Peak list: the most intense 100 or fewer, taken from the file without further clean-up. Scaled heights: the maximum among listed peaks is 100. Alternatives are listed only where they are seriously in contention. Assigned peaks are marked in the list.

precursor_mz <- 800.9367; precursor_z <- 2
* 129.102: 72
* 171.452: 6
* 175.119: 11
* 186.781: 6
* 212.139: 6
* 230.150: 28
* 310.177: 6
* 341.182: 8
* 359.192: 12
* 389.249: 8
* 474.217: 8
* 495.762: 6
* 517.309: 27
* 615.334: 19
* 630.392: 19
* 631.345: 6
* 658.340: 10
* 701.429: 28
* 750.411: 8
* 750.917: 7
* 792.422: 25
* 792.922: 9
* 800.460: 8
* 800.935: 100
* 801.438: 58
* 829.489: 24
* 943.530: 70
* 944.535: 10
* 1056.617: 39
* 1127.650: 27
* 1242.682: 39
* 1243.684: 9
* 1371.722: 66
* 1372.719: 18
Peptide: none found

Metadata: Sample species: Nautilia sp. PV-1. Proteins were subjected to digestion with trypsin. Spectra from Q Exactive HF.